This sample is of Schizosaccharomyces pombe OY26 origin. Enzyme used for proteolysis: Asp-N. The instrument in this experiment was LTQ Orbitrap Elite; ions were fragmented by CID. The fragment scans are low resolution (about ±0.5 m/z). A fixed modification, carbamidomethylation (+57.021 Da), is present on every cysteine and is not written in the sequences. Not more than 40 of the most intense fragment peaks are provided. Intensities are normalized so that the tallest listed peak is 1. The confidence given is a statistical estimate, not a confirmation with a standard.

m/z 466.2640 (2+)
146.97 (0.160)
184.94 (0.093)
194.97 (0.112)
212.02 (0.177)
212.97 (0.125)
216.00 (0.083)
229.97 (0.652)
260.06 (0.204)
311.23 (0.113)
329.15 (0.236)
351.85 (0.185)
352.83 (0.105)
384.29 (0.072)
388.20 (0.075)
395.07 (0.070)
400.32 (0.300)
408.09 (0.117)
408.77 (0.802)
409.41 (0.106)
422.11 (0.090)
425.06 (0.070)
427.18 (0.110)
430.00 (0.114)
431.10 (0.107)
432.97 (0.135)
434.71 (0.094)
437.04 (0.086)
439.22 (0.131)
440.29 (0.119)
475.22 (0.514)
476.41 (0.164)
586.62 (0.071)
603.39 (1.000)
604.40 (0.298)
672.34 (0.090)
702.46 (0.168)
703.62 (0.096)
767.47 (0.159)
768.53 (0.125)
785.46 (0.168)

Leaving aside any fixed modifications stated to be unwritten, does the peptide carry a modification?
Modifications to report: none.

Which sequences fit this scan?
{"DNVKSKIQ": "almost certain"}

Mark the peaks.
y1	146.97
y2	260.06
y3	388.20
y4	475.22
y5	603.39
y6	702.46
y6²⁺	351.85
y7²⁺	408.77
b2	229.97
b3	329.15
b6	672.34
b7	785.46
b2-H2O	212.02
b4-H2O	439.22
b7-H2O	767.47
b7-H2O²⁺	384.29
y4 M+1	476.41
y5 M+1	604.40
y6 M+1	703.62